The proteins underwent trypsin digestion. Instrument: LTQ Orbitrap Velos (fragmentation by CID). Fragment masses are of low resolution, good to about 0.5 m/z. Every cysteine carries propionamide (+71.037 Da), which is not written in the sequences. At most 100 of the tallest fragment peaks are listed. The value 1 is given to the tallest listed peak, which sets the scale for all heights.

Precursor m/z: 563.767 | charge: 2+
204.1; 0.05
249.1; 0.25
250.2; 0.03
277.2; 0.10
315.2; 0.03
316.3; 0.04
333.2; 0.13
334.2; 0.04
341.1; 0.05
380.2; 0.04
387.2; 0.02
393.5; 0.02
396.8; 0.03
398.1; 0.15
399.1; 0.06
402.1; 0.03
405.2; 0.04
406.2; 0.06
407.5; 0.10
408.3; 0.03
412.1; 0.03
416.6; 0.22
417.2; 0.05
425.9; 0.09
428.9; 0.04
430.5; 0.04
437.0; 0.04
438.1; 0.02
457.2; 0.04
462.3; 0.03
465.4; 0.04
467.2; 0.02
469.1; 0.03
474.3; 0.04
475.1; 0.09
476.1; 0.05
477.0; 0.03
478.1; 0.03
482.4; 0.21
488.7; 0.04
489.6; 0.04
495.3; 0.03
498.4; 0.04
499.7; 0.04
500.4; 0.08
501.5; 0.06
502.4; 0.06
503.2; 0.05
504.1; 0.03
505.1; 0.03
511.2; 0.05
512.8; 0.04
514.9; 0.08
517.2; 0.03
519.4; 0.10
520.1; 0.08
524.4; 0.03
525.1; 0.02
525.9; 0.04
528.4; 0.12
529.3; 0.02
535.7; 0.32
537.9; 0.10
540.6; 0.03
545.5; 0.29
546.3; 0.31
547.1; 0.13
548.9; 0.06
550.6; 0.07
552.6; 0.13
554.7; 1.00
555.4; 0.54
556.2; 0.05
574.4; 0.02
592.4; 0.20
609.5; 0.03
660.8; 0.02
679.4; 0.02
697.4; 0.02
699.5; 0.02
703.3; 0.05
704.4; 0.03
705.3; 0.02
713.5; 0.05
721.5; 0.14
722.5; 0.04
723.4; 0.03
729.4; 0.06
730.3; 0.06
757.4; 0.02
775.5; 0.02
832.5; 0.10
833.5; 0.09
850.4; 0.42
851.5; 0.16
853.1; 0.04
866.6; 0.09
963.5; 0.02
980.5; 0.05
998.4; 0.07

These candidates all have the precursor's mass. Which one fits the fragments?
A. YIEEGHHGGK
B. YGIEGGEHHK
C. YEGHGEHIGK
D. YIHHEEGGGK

Choice A, YIEEGHHGGK.

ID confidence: confident, 99%
Ions assigned: 554.7 precursor-H2O++, 850.4 y(8), 249.1 a(2), 482.4 y(9)++, 592.4 y(6) or b(5), 851.5 y(8) M+1, 721.5 y(7), 832.5 y(8)-H2O, 277.2 b(2), 425.9 y(8)++, 866.6 b(7), 729.4 b(6), 406.2 b(3), 980.5 b(9), 722.5 y(7) M+1